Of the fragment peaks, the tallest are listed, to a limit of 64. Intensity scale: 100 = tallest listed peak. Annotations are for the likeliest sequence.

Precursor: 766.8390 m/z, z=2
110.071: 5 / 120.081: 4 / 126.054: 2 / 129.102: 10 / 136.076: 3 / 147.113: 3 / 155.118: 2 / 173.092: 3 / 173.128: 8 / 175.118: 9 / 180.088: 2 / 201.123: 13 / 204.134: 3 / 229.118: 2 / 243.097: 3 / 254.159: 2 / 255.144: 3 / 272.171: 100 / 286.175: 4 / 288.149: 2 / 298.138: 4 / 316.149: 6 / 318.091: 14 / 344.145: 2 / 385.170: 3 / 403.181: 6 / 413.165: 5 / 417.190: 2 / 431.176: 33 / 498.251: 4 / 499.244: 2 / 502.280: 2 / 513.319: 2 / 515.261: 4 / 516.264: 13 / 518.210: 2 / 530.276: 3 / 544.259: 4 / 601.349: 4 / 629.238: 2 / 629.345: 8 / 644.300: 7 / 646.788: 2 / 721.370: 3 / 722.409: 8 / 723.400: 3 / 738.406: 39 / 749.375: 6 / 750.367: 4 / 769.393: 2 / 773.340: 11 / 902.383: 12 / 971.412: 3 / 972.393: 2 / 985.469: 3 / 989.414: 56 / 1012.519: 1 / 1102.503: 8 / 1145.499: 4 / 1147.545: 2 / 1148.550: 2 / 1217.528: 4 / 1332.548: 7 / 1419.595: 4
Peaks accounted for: y1 +R (175.118); y2 +P (272.171); y4 +QD (515.261); y5 +E (644.300); y6 +E (773.340); y7 +E (902.383); y8 +S (989.414); y9 +I (1102.503); y10 +D (1217.528); y11 +D (1332.548); y12 +S (1419.595); b2 +LS (201.123); b3 +D (316.149); b4 +D (431.176); b5 +I (544.259); y2-H2O (254.159); y2-NH3 (255.144); y8-H2O (971.412); y8-NH3 (972.393); b3-H2O (298.138); b4-H2O (413.165); a2 (173.128); a4 (403.181); a5 (516.264); int DI (229.118); int SDD (318.091); int DDI (344.145)
Interpretation: LSDDISEEEQDPR (confidence 0.99)
Mods: none | Chemical formula: C61H97N17O29 | Precursor error: -0.2 ppm | Bonds covered: 11 of 12 | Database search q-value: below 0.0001 | Observed mass: 1531.663 Da | Stretches of unproven order: Q10-D11

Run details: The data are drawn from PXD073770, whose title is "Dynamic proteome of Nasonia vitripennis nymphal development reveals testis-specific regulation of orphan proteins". Taxonomy: Nasonia vitripennis. Peptides were generated by digestion with trypsin. Instrument: Q Exactive HF.